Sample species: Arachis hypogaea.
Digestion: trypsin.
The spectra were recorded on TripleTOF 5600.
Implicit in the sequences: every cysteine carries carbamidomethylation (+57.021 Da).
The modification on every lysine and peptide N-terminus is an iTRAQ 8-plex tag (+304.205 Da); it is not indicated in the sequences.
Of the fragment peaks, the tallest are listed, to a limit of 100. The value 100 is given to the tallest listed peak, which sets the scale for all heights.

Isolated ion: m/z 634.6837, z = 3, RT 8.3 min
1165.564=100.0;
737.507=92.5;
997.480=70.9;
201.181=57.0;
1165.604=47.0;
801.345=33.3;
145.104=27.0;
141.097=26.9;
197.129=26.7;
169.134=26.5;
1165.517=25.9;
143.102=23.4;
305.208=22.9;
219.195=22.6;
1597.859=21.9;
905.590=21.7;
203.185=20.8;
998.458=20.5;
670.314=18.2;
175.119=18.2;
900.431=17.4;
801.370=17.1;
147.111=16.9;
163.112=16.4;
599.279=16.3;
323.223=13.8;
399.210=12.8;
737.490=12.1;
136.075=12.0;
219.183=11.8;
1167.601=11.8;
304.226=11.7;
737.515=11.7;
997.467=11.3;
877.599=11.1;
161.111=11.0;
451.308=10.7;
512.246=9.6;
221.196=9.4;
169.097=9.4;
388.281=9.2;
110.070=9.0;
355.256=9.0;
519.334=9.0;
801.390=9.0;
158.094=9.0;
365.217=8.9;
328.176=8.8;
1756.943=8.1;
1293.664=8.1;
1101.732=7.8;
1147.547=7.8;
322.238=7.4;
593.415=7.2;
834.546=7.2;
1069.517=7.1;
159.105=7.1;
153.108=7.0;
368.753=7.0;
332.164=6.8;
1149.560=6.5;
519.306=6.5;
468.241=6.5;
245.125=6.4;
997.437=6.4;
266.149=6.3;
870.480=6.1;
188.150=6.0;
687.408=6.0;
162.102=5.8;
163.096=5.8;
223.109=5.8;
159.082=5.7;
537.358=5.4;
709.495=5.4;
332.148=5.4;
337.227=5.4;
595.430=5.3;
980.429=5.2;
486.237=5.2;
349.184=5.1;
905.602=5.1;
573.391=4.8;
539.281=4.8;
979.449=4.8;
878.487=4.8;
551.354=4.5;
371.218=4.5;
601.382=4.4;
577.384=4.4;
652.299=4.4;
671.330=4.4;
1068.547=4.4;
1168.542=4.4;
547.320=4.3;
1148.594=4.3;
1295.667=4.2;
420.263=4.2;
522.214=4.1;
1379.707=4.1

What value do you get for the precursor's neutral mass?
With 1.00728 as the proton mass, (m/z − 1.00728) × 3 = 1901.029 Da.

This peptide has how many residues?
A total of 12 residues.

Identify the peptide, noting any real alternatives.
- KPAPVMASYSSR 99%

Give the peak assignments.
175.119 = y1 | 349.184 = y3 | 512.246 = y4 | 599.279 = y5 | 670.314 = y6 | 801.345 = y7 | 900.431 = y8 | 997.480 = y9 | 1165.564 = y11 | 737.515 = b1 | 905.602 = b3 | 1101.732 = b5 | 158.094 = y1-NH3 | 245.125 = y2-NH3 | 652.299 = y6-H2O | 1147.547 = y11-H2O | 687.408 = b8-NH3++ | 877.599 = a3 | 266.149 = internal PAP | 365.217 = internal PAPV | 486.237 = internal PVMAS | 136.075 = Imm-Y

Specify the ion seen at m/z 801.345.
Assignment for m/z 801.345: y7, i.e. the last 7 residues (MASYSSR), charge 1+.

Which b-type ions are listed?
b1, b3 and b5.

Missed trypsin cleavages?
No missed sites.